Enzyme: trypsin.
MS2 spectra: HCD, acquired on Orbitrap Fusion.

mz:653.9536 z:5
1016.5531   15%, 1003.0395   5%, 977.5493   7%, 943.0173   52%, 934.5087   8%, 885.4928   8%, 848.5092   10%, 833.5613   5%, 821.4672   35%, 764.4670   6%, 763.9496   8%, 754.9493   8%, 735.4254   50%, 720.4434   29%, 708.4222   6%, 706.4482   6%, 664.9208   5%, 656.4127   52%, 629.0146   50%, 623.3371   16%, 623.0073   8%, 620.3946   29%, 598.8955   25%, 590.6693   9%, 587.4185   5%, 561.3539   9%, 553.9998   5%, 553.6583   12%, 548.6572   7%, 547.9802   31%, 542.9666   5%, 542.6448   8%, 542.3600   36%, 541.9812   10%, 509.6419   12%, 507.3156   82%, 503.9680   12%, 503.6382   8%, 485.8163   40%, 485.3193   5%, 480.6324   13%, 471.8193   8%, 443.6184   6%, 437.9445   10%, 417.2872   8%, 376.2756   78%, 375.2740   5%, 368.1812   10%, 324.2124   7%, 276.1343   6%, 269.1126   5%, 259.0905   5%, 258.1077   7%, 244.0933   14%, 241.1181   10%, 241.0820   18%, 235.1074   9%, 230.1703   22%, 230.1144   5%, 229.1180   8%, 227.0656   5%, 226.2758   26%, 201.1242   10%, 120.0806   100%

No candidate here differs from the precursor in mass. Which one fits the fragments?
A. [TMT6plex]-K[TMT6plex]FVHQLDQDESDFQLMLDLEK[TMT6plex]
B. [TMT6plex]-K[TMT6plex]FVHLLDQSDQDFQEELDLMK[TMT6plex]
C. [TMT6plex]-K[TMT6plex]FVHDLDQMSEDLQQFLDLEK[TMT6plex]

B.

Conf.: 0.99
Matched peaks:
376.2756: y1
507.3156: y2
620.3946: y3
735.4254: y4
848.5092: y5
977.5493: y6
587.4185: b1
833.5613: b3
417.2872: b3^2+
485.8163: b4^2+
324.2124: b4^3+
542.3600: b5^2+
598.8955: b6^2+
656.4127: b7^2+
437.9445: b7^3+
720.4434: b8^2+
480.6324: b8^3+
763.9496: b9^2+
509.6419: b9^3+
821.4672: b10^2+
547.9802: b10^3+
885.4928: b11^2+
590.6693: b11^3+
943.0173: b12^2+
629.0146: b12^3+
1016.5531: b13^2+
754.9493: b9-18^2+
934.5087: b12-17^2+
201.1242: LD-28 internal
229.1180: LD internal
230.1144: QE-28 internal
241.0820: EE-18 internal
244.0933: DQ internal
258.1077: QE internal
259.0905: EE internal
276.1343: FQ internal
120.0806: imm. F
230.1703: cleaved tag